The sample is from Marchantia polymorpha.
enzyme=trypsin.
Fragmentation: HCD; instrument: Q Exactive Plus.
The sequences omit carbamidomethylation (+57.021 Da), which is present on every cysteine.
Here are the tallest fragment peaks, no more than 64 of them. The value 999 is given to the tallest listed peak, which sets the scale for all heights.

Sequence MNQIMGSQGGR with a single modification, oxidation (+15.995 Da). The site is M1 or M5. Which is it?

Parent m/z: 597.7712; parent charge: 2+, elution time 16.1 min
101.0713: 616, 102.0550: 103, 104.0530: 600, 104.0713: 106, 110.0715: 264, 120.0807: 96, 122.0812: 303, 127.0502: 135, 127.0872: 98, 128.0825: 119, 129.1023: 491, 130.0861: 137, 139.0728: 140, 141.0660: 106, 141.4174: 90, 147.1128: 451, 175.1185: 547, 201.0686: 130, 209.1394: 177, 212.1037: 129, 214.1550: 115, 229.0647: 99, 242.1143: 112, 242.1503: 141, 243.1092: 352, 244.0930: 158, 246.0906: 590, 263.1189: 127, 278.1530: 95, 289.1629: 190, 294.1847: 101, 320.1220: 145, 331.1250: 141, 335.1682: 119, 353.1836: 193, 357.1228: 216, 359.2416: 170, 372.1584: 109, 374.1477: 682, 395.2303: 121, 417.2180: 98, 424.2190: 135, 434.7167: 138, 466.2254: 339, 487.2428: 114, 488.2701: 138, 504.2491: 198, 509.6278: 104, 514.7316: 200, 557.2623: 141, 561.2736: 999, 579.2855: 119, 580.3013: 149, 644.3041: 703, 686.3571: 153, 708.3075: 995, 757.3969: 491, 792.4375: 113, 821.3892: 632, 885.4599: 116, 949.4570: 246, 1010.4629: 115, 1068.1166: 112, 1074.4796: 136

The modification is located at M5, i.e. MNQIM[+15.9949]GSQGGR. There is a fit between b3 at 374.1477, y7 at 708.3075 and y8 at 821.3892 and M5, and none between b3 at 374.1477, y7 at 708.3075 and y8 at 821.3892 and M1.

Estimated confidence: 99%
Fragment annotation: [(101.0713, "immonium Q"), (104.0530, "immonium M"), (175.1185, "y1"), (214.1550, "int(QI-CO)"), (229.0647, "b2-NH3"), (242.1503, "int(QI)"), (243.1092, "int(NQ)"), (246.0906, "b2"), (289.1629, "y3"), (357.1228, "b3-NH3"), (374.1477, "b3"), (417.2180, "y4"), (466.2254, "y9-H2O^2"), (504.2491, "y5"), (561.2736, "y6"), (708.3075, "y7"), (757.3969, "y8-CH4SO"), (821.3892, "y8"), (949.4570, "y9")]